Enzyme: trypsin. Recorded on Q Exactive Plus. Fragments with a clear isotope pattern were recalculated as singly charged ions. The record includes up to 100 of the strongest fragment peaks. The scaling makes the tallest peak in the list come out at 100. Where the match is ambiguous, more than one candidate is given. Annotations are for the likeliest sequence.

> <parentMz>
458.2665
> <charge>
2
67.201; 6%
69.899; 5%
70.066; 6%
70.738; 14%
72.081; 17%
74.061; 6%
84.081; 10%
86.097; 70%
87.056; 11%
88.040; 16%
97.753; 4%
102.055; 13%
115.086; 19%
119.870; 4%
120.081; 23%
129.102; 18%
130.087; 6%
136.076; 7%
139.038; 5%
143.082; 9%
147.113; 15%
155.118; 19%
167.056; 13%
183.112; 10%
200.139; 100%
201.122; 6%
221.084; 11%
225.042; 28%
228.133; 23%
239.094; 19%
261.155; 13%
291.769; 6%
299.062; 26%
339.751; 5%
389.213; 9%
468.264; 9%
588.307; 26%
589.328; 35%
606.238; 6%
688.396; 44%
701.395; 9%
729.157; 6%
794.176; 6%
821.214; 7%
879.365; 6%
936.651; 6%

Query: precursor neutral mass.
From (m/z − 1.00728) × 2 we get 914.518 Da.

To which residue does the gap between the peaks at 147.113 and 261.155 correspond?
A difference of 114.042 is observed; it matches asparagine (N), residue mass 114.043.

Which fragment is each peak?
147.113 [y1] | 261.155 [y2] | 389.213 [y3] | 589.328 [y5] | 688.396 [y6] | 228.133 [b2] | 129.102 [y1-H2O] | 130.087 [y1-NH3] | 87.056 [a1] | 200.139 [a2] | 183.112 [SI-H2O internal] | 201.122 [SI internal] | 72.081 [V immonium] | 84.081 [K-NH3 immonium] | 86.097 [L/I immonium]

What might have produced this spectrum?
NIVSIQNK - 99%

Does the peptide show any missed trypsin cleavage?
Zero missed sites.

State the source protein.
Peptidase M1 membrane alanine aminopeptidase domain-containing protein (SAMN05444388_102437, A0A1M5J9L9), residues 548 to 555.